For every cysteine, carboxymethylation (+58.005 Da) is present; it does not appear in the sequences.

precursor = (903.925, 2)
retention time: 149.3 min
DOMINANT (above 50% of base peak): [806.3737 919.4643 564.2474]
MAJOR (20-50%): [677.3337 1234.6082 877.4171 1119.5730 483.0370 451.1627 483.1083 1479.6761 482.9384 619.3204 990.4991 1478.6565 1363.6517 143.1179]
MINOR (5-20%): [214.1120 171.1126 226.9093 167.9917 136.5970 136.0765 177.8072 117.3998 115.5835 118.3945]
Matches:
- GLGTDEDSLIEIICS(fo)R [very likely, 90%]
Modifications: formylation on S15 | Elemental formula: C74H123N19O31S | Theoretical neutral mass: 1805.8353 Da | Matched intensity: 56% | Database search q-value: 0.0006
Peak annotations: 451.16 y3 | 564.25 y4 | 677.33 y5 | 806.37 y6 | 919.46 y7 | 1119.57 y9 | 1234.61 y10 | 1363.65 y11 | 1478.66 y12 | 171.11 b2 | 143.12 a2

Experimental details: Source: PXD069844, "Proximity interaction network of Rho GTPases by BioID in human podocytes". The sample originates from Homo sapiens. Recorded for this sample: material: immortalized podocytes, streptavidin pulldown; treatment: BioID bait Rac1; genotype: wild type. Digested with trypsin. The instrument in this experiment was Orbitrap Fusion.